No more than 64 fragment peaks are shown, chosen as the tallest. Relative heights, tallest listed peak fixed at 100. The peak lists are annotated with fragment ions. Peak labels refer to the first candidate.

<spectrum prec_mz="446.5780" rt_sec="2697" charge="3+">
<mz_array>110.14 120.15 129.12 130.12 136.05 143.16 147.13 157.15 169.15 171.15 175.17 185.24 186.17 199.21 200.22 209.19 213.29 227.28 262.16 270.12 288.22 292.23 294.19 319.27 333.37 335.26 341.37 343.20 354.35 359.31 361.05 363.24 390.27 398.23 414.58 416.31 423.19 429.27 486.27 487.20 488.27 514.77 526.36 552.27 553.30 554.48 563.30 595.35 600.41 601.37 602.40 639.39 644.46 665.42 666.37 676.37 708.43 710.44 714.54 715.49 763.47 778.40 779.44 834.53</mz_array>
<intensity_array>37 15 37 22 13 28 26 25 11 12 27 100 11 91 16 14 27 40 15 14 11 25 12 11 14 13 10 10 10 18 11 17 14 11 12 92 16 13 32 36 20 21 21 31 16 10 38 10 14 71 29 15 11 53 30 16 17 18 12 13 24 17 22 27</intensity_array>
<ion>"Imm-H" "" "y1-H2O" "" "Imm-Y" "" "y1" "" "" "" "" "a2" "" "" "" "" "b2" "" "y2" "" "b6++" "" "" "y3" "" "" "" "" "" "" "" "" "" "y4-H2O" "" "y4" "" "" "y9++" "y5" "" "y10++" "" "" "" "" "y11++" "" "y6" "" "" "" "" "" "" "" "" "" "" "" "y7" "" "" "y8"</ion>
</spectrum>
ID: VLPGHAYIAPGDK
Estimated confidence: almost certain
Runners-up: none found
Modifications: none
Molecular formula: C62H96N16O17
Calculated mass: 1336.7139 Da
Error: -1.3 ppm
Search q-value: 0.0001
Observed mass: 1336.712 Da
Residues whose order the peaks leave open: V1-L2

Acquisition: The study asks whether mass spectrometry can characterise the proteome of the giant Salmonella phage SPN3US during liquid infection of Salmonella Typhimurium. Cultures were infected with phage or mock-infected with buffer and sampled at several time points after infection. Whole-cell proteins were separated by SDS-PAGE and each lane was cut into slices for LC-MS/MS. Sample details: organism: Salmonella enterica serovar Typhimurium; material: cells; medium: M9CA medium with glucose. The proteins had been digested by trypsin. Measured on Orbitrap Fusion Lumos. Fragments were measured at unit resolution, so match them within 0.5 m/z.